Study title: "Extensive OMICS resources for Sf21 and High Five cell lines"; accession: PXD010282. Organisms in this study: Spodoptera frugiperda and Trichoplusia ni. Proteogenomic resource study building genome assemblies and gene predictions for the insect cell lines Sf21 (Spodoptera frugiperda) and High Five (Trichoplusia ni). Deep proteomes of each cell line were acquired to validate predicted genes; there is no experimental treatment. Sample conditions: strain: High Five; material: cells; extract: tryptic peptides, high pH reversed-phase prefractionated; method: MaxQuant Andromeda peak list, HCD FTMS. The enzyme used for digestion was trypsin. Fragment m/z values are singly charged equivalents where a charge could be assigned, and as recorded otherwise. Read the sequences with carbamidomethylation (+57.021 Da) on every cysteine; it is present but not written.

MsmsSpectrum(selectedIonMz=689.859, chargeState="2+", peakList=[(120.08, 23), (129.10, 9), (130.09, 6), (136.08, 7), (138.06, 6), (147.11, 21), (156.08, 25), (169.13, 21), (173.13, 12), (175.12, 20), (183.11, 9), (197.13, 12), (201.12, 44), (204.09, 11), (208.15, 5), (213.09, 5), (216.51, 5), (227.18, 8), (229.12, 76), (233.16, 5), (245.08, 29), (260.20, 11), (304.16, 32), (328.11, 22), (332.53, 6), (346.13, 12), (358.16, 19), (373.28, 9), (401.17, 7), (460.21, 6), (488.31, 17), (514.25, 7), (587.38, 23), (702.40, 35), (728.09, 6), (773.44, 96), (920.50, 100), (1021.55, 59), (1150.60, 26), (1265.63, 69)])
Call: IDETFADVDLIK
How sure: almost certain, 99%
Close rivals: none in contention
Formula: C62H99N13O22
Theoretical neutral mass: 1377.7028 Da
Intensity explained: 77%
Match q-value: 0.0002
Observed mass: 1377.703 Da
Ion assignments:
120.08 → imm. F
129.10 → y(1)-H2O
130.09 → y(1)-NH3
147.11 → y(1)
201.12 → a(2)
227.18 → int. LI
229.12 → b(2)
245.08 → int. DE
260.20 → y(2)
328.11 → int. DET-H2O
346.13 → int. DET
358.16 → b(3)
373.28 → y(3)
488.31 → y(4)
587.38 → y(5)
702.40 → y(6)
773.44 → y(7)
920.50 → y(8)
1021.55 → y(9)
1150.60 → y(10)
1265.63 → y(11)